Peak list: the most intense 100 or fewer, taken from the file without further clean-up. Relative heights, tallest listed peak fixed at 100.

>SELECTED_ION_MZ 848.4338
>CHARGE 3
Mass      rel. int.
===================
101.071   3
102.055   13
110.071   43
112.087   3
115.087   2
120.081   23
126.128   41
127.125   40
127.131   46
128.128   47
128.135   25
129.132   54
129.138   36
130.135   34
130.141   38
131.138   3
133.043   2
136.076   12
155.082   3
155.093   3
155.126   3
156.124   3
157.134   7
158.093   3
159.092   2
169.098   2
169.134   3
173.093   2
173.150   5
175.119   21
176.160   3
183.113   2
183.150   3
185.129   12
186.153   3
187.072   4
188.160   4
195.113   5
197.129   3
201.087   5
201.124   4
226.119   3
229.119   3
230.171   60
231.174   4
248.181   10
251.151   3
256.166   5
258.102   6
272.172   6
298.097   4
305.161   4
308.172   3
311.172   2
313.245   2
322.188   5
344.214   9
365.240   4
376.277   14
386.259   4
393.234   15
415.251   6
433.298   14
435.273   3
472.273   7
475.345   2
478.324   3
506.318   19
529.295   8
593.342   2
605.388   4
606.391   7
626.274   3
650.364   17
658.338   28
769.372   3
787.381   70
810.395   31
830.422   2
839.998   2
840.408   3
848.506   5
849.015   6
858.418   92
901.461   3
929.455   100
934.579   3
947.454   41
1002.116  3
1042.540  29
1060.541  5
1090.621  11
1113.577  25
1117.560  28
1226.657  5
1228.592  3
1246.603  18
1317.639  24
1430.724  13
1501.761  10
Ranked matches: {"(tmt)-NAGGEEAALALAEGLHC(cam)GSALFR": "very high"}
Calculated mass: 2542.2801 Da
Share of listed intensity explained: 84%
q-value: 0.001
Protein: Deoxyhypusine hydroxylase (DOHH, Q9BU89)
Position in protein: 184-206
Taxon: Homo sapiens
Annotation:
y1 175.119
y2 322.188
y3 435.273
y5 593.342
y6 650.364
y7 810.395
y8 947.454
y9 1060.541
y10 1117.560
y11 1246.603
y12 1317.639
y13 1430.724
y14 1501.761
b1 344.214
b2 415.251
b3 472.273
b4 529.295
b5 658.338
b6 787.381
b7 858.418
b8 929.455
b9 1042.540
b10 1113.577
b11 1226.657
y1-NH3 158.093
y2-NH3 305.161
y11-H2O 1228.592
b6-H2O 769.372
b7-H2O 840.408
a7 830.422
a8 901.461
internal AL-CO 157.134
internal EA-CO 173.093
internal AL 185.129
internal GE 187.072
internal EA 201.087
internal LH 251.151
internal AAL 256.166
internal HC(cam) 298.097
internal GLH 308.172
Imm-E 102.055
Imm-H 110.071
Imm-R-NH3 112.087
Imm-F 120.081
Imm-C(cam) 133.043
tag ion 230.171
reporter 126.128
reporter 127.125
reporter 127.131
reporter 128.128
reporter 128.135
reporter 129.132
reporter 129.138
reporter 130.135
reporter 130.141
reporter 131.138
tag ion+i 231.174

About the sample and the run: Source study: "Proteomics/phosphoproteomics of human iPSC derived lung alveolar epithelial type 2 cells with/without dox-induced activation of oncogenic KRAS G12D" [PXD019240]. The origin of the sample is Homo sapiens. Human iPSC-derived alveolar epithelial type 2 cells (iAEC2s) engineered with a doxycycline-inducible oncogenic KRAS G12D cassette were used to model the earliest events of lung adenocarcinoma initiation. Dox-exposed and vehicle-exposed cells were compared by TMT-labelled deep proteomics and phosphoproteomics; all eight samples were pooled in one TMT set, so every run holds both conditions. Experimental condition: strain: iPSC line with NKX2-1 GFP and SFTPC tdTomato reporters; material: iPSC-derived alveolar epithelial type 2 cells; genotype: doxycycline-inducible KRAS G12D in AAVS1; extract: whole proteome; tmt mix: doxycycline vs vehicle. The digest was prepared with trypsin. For these measurements the instrument was Q Exactive HF-X. Charge deconvolution was applied to those fragments whose charge was readable.